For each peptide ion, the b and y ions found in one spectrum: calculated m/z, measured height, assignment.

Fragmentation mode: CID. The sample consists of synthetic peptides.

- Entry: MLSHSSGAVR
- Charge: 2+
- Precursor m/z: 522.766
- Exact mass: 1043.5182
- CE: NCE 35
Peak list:
- 913.485 | 5 <y9>
- 870.414 | 9 <b9>
- 800.401 | 53 <y8>
- 771.345 | 6 <b8>
- 713.369 | 21 <y7>
- 700.308 | 2 <b7>
- 643.287 | 5 <b6>
- 576.310 | 56 <y6>
- 556.255 | 9 <b5>
- 489.278 | 22 <y5>
- 469.223 | 18 <b4>
- 457.246 | 25 <y9(2+)>
- 435.711 | 15 <b9(2+)>
- 402.246 | 8 <y4>
- 400.704 | 100 <y8(2+)>
- 357.188 | 33 <y7(2+)>
- 345.224 | 4 <y3>
- 332.164 | 6 <b3>
- 322.147 | 1 <b6(2+)>
- 274.187 | 2 <y2>
- 245.143 | 9 <y5(2+)>
- 245.132 | 9 <b2>
- 175.119 | 8 <y1>

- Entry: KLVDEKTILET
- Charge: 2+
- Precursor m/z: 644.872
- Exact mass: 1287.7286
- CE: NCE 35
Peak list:
- 1169.678 | 3 <b10>
- 1160.641 | 22 <y10>
- 1047.557 | 31 <y9>
- 1040.635 | 43 <b9>
- 948.488 | 19 <y8>
- 927.551 | 33 <b8>
- 833.461 | 37 <y7>
- 814.467 | 6 <b7>
- 713.419 | 13 <b6>
- 704.419 | 8 <y6>
- 585.342 | 100 <b10(2+)>
- 585.324 | 100 <b5>
- 580.824 | 1 <y10(2+)>
- 576.324 | 34 <y5>
- 524.282 | 1 <y9(2+)>
- 520.821 | 13 <b9(2+)>
- 475.276 | 2 <y4>
- 474.748 | 1 <y8(2+)>
- 464.279 | 5 <b8(2+)>
- 456.282 | 48 <b4>
- 417.234 | 1 <y7(2+)>
- 407.737 | 1 <b7(2+)>
- 362.192 | 4 <y3>
- 357.213 | 1 <b6(2+)>
- 341.255 | 17 <b3>
- 293.166 | 1 <b5(2+)>
- 249.108 | 5 <y2>
- 242.186 | 7 <b2>

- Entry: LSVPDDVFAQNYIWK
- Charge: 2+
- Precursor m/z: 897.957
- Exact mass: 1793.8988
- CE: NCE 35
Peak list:
- 1648.801 | 1 <b14>
- 1594.790 | 1 <y13>
- 1495.722 | 17 <y12>
- 1462.721 | 3 <b13>
- 1398.669 | 1 <y11>
- 1349.637 | 3 <b12>
- 1283.642 | 3 <y10>
- 1186.574 | 1 <b11>
- 1168.615 | 5 <y9>
- 1072.531 | 1 <b10>
- 1069.547 | 22 <y8>
- 944.472 | 1 <b9>
- 922.478 | 12 <y7>
- 873.435 | 1 <b8>
- 851.441 | 6 <y6>
- 841.415 | 1 <y14(2+)>
- 797.899 | 15 <y13(2+)>
- 748.364 | 100 <y12(2+)>
- 726.367 | 2 <b7>
- 723.382 | 6 <y5>
- 642.325 | 1 <y10(2+)>
- 627.298 | 1 <b6>
- 609.340 | 4 <y4>
- 535.277 | 1 <y8(2+)>
- 512.271 | 1 <b5>
- 461.743 | 1 <y7(2+)>
- 446.276 | 3 <y3>
- 333.192 | 4 <y2>
- 300.192 | 1 <b3>

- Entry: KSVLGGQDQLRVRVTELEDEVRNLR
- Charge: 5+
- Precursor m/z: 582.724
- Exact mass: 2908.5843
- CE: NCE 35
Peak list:
- 1437.828 | 1 <b13>
- 1373.702 | 1 <y11>
- 1347.736 | 1 <y23(2+)>
- 1311.702 | 1 <b23(2+)>
- 1281.727 | 1 <b12>
- 1254.680 | 1 <b22(2+)>
- 1184.638 | 1 <y19(2+)>
- 1063.095 | 20 <y17(2+)>
- 1030.528 | 1 <y8>
- 1026.558 | 1 <b10>
- 1005.061 | 1 <b18(2+)>
- 999.066 | 25 <y16(2+)>
- 927.837 | 1 <y24(3+)>
- 913.474 | 11 <b9>
- 912.498 | 1 <b24(3+)>
- 901.485 | 1 <y7>
- 898.826 | 1 <y23(3+)>
- 874.803 | 1 <b23(3+)>
- 865.804 | 7 <y22(3+)>
- 864.474 | 2 <y14(2+)>
- 836.789 | 1 <b22(3+)>
- 828.109 | 3 <y21(3+)>
- 819.476 | 3 <b15(2+)>
- 809.102 | 8 <y20(3+)>
- 786.458 | 9 <y6>
- 785.415 | 14 <b8>
- 784.755 | 4 <b21(3+)>
- 747.408 | 8 <y18(3+)>
- 736.889 | 16 <y12(2+)>
- 719.418 | 6 <b13(2+)>
- 709.066 | 83 <y17(3+)>
- 708.718 | 83 <b19(3+)>
- 687.355 | 11 <y11(2+)>
- 670.388 | 28 <b7>
- 670.376 | 28 <b18(3+)>
- 666.380 | 5 <y16(3+)>
- 657.415 | 7 <y5>
- 641.367 | 5 <b12(2+)>
- 636.831 | 6 <y10(2+)>
- 628.685 | 7 <y15(3+)>
- 627.362 | 4 <b17(3+)>
- 591.833 | 1 <b11(2+)>
- 589.667 | 4 <b16(3+)>
- 576.651 | 1 <y14(3+)>
- 572.309 | 21 <y9(2+)>
- 546.653 | 3 <b15(3+)>
- 543.629 | 7 <y13(3+)>
- 542.330 | 5 <b6>
- 513.783 | 4 <b10(2+)>
- 512.970 | 1 <b14(3+)>
- 491.595 | 3 <y12(3+)>
- 485.308 | 4 <b5>
- 479.948 | 4 <b13(3+)>
- 458.572 | 2 <y11(3+)>
- 457.241 | 2 <b9(2+)>
- 451.246 | 31 <y7(2+)>
- 428.287 | 5 <b4>
- 402.246 | 6 <y3>
- 394.891 | 3 <b11(3+)>
- 393.733 | 72 <y6(2+)>
- 393.211 | 1 <b8(2+)>
- 344.181 | 2 <y8(3+)>
- 329.211 | 100 <y5(2+)>
- 315.203 | 2 <b3>
- 301.167 | 1 <y7(3+)>
- 288.203 | 4 <y2>
- 262.824 | 1 <y6(3+)>
- 243.158 | 2 <b5(2+)>
- 219.810 | 1 <y5(3+)>
- 216.134 | 3 <b2>
- 175.119 | 3 <y1>

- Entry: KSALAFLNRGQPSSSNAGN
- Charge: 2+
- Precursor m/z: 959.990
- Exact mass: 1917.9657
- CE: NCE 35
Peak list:
- 1790.878 | 1 <y18>
- 1703.846 | 1 <y17>
- 1658.861 | 1 <b16>
- 1632.809 | 2 <y16>
- 1544.818 | 1 <b15>
- 1519.725 | 4 <y15>
- 1457.786 | 3 <b14>
- 1448.688 | 7 <y14>
- 1370.754 | 5 <b13>
- 1301.619 | 6 <y13>
- 1283.722 | 3 <b12>
- 1188.535 | 25 <y12>
- 1186.669 | 100 <b11>
- 1074.492 | 5 <y11>
- 1058.611 | 14 <b10>
- 1001.589 | 8 <b9>
- 918.391 | 4 <y10>
- 895.943 | 5 <y18(2+)>
- 893.963 | 33 <b18(2+)>
- 865.453 | 29 <b17(2+)>
- 861.370 | 2 <y9>
- 852.427 | 2 <y17(2+)>
- 845.488 | 3 <b8>
- 829.934 | 9 <b16(2+)>
- 816.908 | 1 <y16(2+)>
- 760.366 | 1 <y15(2+)>
- 733.311 | 69 <y8>
- 731.445 | 6 <b7>
- 729.397 | 5 <b14(2+)>
- 724.847 | 1 <y14(2+)>
- 651.313 | 1 <y13(2+)>
- 642.365 | 1 <b12(2+)>
- 636.258 | 2 <y7>
- 618.361 | 4 <b6>
- 593.838 | 1 <b11(2+)>
- 549.226 | 3 <y6>
- 529.809 | 1 <b10(2+)>
- 501.298 | 1 <b9(2+)>
- 471.293 | 3 <b5>
- 462.194 | 2 <y5>
- 400.255 | 2 <b4>
- 375.162 | 1 <y4>
- 287.171 | 1 <b3>

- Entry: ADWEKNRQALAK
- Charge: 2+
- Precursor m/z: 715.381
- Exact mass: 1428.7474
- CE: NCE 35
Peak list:
- 1283.649 | 4 <b11>
- 1243.691 | 1 <y10>
- 1212.612 | 8 <b10>
- 1099.528 | 4 <b9>
- 1057.611 | 3 <y9>
- 1028.491 | 1 <b8>
- 928.569 | 4 <y8>
- 900.432 | 2 <b7>
- 800.474 | 9 <y7>
- 744.331 | 1 <b6>
- 686.431 | 3 <y6>
- 679.862 | 2 <y11(2+)>
- 642.328 | 14 <b11(2+)>
- 630.288 | 1 <b5>
- 622.349 | 100 <y10(2+)>
- 606.810 | 9 <b10(2+)>
- 550.268 | 3 <b9(2+)>
- 530.330 | 1 <y5>
- 529.309 | 2 <y9(2+)>
- 502.193 | 4 <b4>
- 464.788 | 4 <y8(2+)>
- 450.720 | 1 <b7(2+)>
- 402.271 | 2 <y4>
- 400.741 | 1 <y7(2+)>
- 373.151 | 4 <b3>
- 343.719 | 1 <y6(2+)>
- 331.234 | 2 <y3>
- 218.150 | 1 <y2>

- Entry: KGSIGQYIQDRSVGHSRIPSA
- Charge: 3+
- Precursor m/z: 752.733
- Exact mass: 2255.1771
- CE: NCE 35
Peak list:
- 1489.776 | 1 <b14>
- 1333.686 | 1 <b12>
- 1281.666 | 1 <y12>
- 1246.654 | 2 <b11>
- 1166.639 | 3 <y11>
- 1090.553 | 9 <b10>
- 1064.548 | 100 <y20(2+)>
- 1040.556 | 2 <b19(2+)>
- 1036.038 | 26 <y19(2+)>
- 1010.538 | 4 <y10>
- 992.522 | 20 <y18(2+)>
- 992.030 | 3 <b18(2+)>
- 975.526 | 3 <b9>
- 935.980 | 77 <y17(2+)>
- 923.506 | 2 <y9>
- 907.469 | 11 <y16(2+)>
- 857.437 | 2 <b16(2+)>
- 847.467 | 2 <b8>
- 843.440 | 18 <y15(2+)>
- 824.437 | 6 <y8>
- 813.921 | 2 <b15(2+)>
- 767.416 | 3 <y7>
- 761.908 | 5 <y14(2+)>
- 734.383 | 11 <b7>
- 705.366 | 10 <y13(2+)>
- 641.337 | 5 <y12(2+)>
- 630.357 | 5 <y6>
- 583.823 | 40 <y11(2+)>
- 571.320 | 2 <b6>
- 543.325 | 2 <y5>
- 488.267 | 1 <b9(2+)>
- 462.257 | 1 <y9(2+)>
- 443.261 | 2 <b5>
- 424.237 | 1 <b8(2+)>
- 387.224 | 1 <y4>
- 386.240 | 2 <b4>
- 384.212 | 1 <y7(2+)>
- 286.164 | 1 <b6(2+)>
- 274.140 | 3 <y3>
- 273.156 | 1 <b3>
- 272.166 | 1 <y5(2+)>
- 222.134 | 1 <b5(2+)>

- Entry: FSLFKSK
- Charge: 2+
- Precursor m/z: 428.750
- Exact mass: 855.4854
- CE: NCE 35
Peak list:
- 710.387 | 18 <b6>
- 709.424 | 38 <y6>
- 623.355 | 29 <b5>
- 622.392 | 100 <y5>
- 509.308 | 54 <y4>
- 495.260 | 3 <b4>
- 362.240 | 10 <y3>
- 355.216 | 15 <y6(2+)>
- 348.192 | 4 <b3>
- 311.700 | 13 <y5(2+)>
- 255.158 | 1 <y4(2+)>
- 235.108 | 33 <b2>
- 234.145 | 7 <y2>
- 147.113 | 2 <y1>

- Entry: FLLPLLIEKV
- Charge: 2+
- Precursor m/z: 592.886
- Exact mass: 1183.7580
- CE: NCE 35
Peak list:
- 1067.686 | 2 <b9>
- 1037.697 | 1 <y9>
- 939.591 | 10 <b8>
- 924.613 | 44 <y8>
- 811.529 | 100 <y7>
- 810.549 | 9 <b7>
- 714.476 | 1 <y6>
- 697.465 | 15 <b6>
- 601.392 | 2 <y5>
- 584.381 | 3 <b5>
- 534.347 | 3 <b9(2+)>
- 519.352 | 1 <y9(2+)>
- 488.308 | 6 <y4>
- 471.297 | 1 <b4>
- 462.810 | 26 <y8(2+)>
- 406.268 | 4 <y7(2+)>
- 375.224 | 10 <y3>
- 374.244 | 24 <b3>
- 301.200 | 1 <y5(2+)>
- 261.160 | 46 <b2>
- 246.181 | 4 <y2>

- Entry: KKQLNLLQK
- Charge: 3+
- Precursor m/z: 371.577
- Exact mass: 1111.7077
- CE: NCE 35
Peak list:
- 856.525 | 3 <y7>
- 838.551 | 3 <b7>
- 728.466 | 1 <y6>
- 725.467 | 3 <b6>
- 615.382 | 10 <y5>
- 612.383 | 2 <b5>
- 501.340 | 67 <y4>
- 498.340 | 9 <b4>
- 492.814 | 100 <y8(2+)>
- 419.779 | 17 <b7(2+)>
- 388.255 | 84 <y3>
- 385.256 | 17 <b3>
- 363.237 | 23 <b6(2+)>
- 308.195 | 8 <y5(2+)>
- 306.695 | 10 <b5(2+)>
- 275.171 | 51 <y2>
- 257.197 | 13 <b2>
- 251.173 | 14 <y4(2+)>
- 249.674 | 5 <b4(2+)>
- 194.631 | 4 <y3(2+)>
- 193.132 | 1 <b3(2+)>
- 147.113 | 30 <y1>
- 138.089 | 1 <y2(2+)>
- 129.102 | 49 <b2(2+)>

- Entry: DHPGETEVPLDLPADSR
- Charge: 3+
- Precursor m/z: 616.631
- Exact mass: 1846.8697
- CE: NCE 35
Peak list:
- 1303.616 | 4 <b12>
- 1190.532 | 3 <b11>
- 1082.584 | 1 <y10>
- 1075.505 | 1 <b10>
- 983.516 | 20 <y9>
- 962.421 | 1 <b9>
- 886.463 | 5 <y8>
- 865.369 | 81 <b8>
- 837.386 | 1 <b16(2+)>
- 798.399 | 2 <y15(2+)>
- 793.870 | 4 <b15(2+)>
- 773.379 | 18 <y7>
- 766.300 | 16 <b7>
- 749.873 | 1 <y14(2+)>
- 736.357 | 1 <b14(2+)>
- 700.838 | 6 <b13(2+)>
- 658.352 | 11 <y6>
- 656.841 | 1 <y12(2+)>
- 652.312 | 88 <b12(2+)>
- 637.258 | 1 <b6>
- 606.317 | 1 <y11(2+)>
- 595.770 | 29 <b11(2+)>
- 545.268 | 80 <y5>
- 541.796 | 7 <y10(2+)>
- 538.256 | 15 <b10(2+)>
- 536.210 | 2 <b5>
- 492.261 | 100 <y9(2+)>
- 481.714 | 12 <b9(2+)>
- 448.215 | 3 <y4>
- 433.188 | 17 <b8(2+)>
- 407.167 | 1 <b4>
- 387.193 | 1 <y7(2+)>
- 383.654 | 2 <b7(2+)>
- 377.178 | 2 <y3>
- 350.146 | 1 <b3>
- 329.680 | 2 <y6(2+)>
- 319.132 | 1 <b6(2+)>
- 273.138 | 11 <y5(2+)>
- 268.609 | 1 <b5(2+)>
- 262.151 | 7 <y2>
- 253.093 | 1 <b2>
- 204.087 | 1 <b4(2+)>
- 189.093 | 1 <y3(2+)>
- 175.119 | 1 <y1>

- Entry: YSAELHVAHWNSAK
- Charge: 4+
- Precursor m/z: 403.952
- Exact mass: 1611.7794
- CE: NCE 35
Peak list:
- 912.469 | 1 <y8>
- 871.431 | 1 <b8>
- 813.400 | 1 <y7>
- 800.394 | 1 <b7>
- 742.363 | 1 <y6>
- 725.365 | 1 <y13(2+)>
- 701.325 | 1 <b6>
- 698.326 | 1 <b12(2+)>
- 681.849 | 1 <y12(2+)>
- 654.810 | 1 <b11(2+)>
- 646.331 | 6 <y11(2+)>
- 605.304 | 2 <y5>
- 581.809 | 5 <y10(2+)>
- 564.266 | 1 <b5>
- 525.267 | 5 <y9(2+)>
- 504.749 | 5 <b9(2+)>
- 489.565 | 1 <b13(3+)>
- 483.913 | 100 <y13(3+)>
- 465.886 | 2 <b12(3+)>
- 456.738 | 9 <y8(2+)>
- 454.902 | 77 <y12(3+)>
- 451.182 | 2 <b4>
- 436.876 | 1 <b11(3+)>
- 431.223 | 4 <y11(3+)>
- 419.225 | 2 <y4>
- 407.204 | 1 <y7(2+)>
- 388.209 | 23 <y10(3+)>
- 371.685 | 2 <y6(2+)>
- 351.166 | 2 <b6(2+)>
- 350.514 | 1 <y9(3+)>
- 336.835 | 2 <b9(3+)>
- 305.182 | 2 <y3>
- 304.828 | 2 <y8(3+)>
- 303.156 | 3 <y5(2+)>
- 251.103 | 7 <b2>
- 248.126 | 1 <y6(3+)>
- 218.150 | 1 <y2>
- 153.095 | 1 <y3(2+)>
- 147.113 | 2 <y1>